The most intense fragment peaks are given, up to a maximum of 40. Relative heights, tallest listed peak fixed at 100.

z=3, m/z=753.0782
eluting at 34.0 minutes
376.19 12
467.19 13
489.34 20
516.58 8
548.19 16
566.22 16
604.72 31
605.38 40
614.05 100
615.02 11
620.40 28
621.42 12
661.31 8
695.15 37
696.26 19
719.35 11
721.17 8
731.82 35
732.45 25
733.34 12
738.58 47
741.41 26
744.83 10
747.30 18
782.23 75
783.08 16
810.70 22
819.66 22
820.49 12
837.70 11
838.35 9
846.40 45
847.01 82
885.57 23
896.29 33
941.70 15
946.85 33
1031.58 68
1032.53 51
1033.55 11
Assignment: C[Nethylmaleimide]HTVESSK[TMT6plex]PNSLMLK[TMT6plex] [0.99]
Calculated monoisotopic mass: 2256.2012 Da
Mass error: +5.1 ppm
Matched intensity: 63%
Bonds covered: 10 of 14
Protein: Motile sperm domain-containing protein 2 (Mospd2, Q9CWP6)
Protein positions: 442-456
Observed mass: 2256.213 Da
Stretches of unproven order: C1-H2, E5-S6, P9-N10, S11-L12
Peak labels: y1+ +K[TMT6plex] = 376.19, y2+ +L = 489.34, y3+ +M = 620.40, y5+ +SL = 820.49, y7+ +PN = 1031.58, y7++ = 516.58, y8++ +K[TMT6plex] = 695.15, y9++ +S = 738.58, y11++ +ES = 846.40, y12++ +V = 896.29, y13++ +T = 946.85, b3+ +C[Nethylmaleimide]HT = 467.19, b4+ +V = 566.22, b8++ = 614.05, b10++ +PN = 719.35, b12++ +SL = 819.66, b14++ +ML = 941.70, b4-H2O+ = 548.19, b6+ or y10++ = 782.23, precursor-H2O+++ = 747.30, y3+ iso1 = 621.42, y7+ iso1 = 1032.53

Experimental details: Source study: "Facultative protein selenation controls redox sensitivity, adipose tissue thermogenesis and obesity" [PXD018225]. Taxonomy: Mus musculus. Protein cleavage by trypsin. Instrument used: LTQ Orbitrap Velos. Fragmentation used: CID. Fragment tolerance: 0.5 m/z.